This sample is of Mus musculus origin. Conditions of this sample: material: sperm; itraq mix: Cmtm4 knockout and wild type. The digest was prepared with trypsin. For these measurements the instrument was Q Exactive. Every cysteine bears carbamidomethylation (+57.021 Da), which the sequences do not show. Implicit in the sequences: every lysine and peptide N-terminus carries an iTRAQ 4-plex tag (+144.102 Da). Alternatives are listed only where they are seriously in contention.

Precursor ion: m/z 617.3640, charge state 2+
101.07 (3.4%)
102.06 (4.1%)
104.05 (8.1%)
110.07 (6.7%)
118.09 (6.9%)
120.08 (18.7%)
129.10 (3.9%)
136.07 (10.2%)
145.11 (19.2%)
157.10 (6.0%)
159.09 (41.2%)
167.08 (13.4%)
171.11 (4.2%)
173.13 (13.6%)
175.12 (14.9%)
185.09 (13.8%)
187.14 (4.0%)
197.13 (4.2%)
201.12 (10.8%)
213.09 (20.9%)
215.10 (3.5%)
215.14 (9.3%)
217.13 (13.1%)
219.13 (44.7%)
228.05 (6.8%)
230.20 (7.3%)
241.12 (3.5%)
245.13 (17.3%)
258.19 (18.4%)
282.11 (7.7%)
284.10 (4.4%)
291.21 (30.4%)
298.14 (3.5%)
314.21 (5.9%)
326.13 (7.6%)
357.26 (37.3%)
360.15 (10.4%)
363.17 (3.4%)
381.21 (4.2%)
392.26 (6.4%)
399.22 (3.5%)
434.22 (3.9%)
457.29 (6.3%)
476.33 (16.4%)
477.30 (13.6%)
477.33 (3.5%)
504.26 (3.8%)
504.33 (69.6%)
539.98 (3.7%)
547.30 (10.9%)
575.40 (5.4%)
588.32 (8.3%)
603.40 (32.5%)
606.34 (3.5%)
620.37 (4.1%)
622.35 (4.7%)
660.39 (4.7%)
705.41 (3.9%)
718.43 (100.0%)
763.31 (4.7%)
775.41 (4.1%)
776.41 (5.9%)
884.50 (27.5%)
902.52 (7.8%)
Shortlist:
* IVFVDPSLTV | confident
Calculated mass: 1232.7138 Da
Precursor error: -0.3 ppm
Observed mass: 1232.713 Da
Residues the ladder does not order: P6-S7
Assigned peaks:
mz,ion
118.09,y1
219.13,y2
258.19,b1
357.26,b2
504.33,b3
603.40,b4
718.43,b5
902.52,b7
201.12,y2-H2O
314.21,y3-H2O
884.50,b7-H2O
230.20,a1
476.33,a3
575.40,a4
157.10,internal PS-CO
167.08,internal PS-H2O
185.09,internal PS
187.14,internal LT-CO
197.13,internal LT-H2O
213.09,internal DP
215.10,internal VD
215.14,internal LT
399.22,internal PSLT
120.08,imm(F)
145.11,whole tag